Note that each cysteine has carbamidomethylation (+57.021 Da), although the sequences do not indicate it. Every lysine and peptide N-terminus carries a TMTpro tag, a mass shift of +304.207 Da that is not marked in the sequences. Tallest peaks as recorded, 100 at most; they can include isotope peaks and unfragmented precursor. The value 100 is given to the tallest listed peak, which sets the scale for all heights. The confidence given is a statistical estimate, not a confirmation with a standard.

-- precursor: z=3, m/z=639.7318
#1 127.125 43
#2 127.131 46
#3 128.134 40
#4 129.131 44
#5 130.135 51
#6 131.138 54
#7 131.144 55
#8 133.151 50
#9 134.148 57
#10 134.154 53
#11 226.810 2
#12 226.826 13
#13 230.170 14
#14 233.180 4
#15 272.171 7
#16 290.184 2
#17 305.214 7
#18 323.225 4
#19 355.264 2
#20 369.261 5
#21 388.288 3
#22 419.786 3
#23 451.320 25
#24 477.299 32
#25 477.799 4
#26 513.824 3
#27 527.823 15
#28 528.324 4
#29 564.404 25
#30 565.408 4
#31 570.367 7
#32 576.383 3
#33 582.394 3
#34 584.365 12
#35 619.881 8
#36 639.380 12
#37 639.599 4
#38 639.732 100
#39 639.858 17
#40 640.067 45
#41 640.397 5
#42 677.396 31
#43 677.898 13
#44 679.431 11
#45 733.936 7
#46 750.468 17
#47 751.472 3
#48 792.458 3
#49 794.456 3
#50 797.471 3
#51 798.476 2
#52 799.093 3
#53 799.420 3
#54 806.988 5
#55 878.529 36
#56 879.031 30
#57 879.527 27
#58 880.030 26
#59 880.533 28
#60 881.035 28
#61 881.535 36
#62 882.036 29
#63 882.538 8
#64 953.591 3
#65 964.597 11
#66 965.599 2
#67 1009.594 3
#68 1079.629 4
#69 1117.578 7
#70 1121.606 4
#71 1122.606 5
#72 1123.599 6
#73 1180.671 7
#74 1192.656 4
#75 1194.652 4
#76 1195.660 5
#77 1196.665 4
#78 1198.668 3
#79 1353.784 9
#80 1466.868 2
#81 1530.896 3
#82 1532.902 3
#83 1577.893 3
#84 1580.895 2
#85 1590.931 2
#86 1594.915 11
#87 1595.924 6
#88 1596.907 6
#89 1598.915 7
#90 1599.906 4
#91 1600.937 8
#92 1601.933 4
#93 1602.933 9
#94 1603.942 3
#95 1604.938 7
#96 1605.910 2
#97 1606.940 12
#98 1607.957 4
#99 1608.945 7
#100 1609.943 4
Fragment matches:
y1+ 451.320
y2+ 564.404
y3+ 679.431
y4+ 750.468
y6+ 964.597
y7+ 1079.629
y8+ 1180.671
b1++ 369.261
b2++ 419.786
b3+ 953.591
b3++ 477.299
b4++ 527.823
b5++ 584.365
b6++ 619.881
b7+ 1353.784
b7++ 677.396
b8+ 1466.868
b8++ 733.936
parent+++ 639.732
tag ion 305.214
reporter 127.125
reporter 127.131
reporter 128.134
reporter 129.131
reporter 130.135
reporter 131.138
reporter 131.144
reporter 133.151
reporter 134.148
reporter 134.154
b3++ 13C 477.799
b4++ 13C 528.324
y2+ 13C 565.408
parent+++ 13C 640.067
parent+++ 13C2 640.397
b7++ 13C 677.898
y4+ 13C 751.472
y6+ 13C 965.599
Sequence: KTDTIADIK (prob. 0.95)
Calculated mass: 1916.1764 Da
Bond coverage: 8 of 8
From protein: Haem-binding uptake Tiki superfamily ChaN domain-containing protein (Bd2106, Q6MLA7)
Residues: 449-457
Taxon: Bdellovibrio bacteriovorus
Precursor neutral mass: 1916.174 Da
Order taken from the database: none

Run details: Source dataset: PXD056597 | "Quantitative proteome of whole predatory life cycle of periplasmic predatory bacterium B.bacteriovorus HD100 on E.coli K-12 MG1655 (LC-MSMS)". The sample was sourced from Bdellovibrio bacteriovorus HD100. The sample: strain: HD100 and K-12 MG1655; material: cell pellet; genotype: wild type; medium: Ca/HEPES buffer. The digest was prepared with trypsin. Instrument used: Orbitrap Fusion Lumos.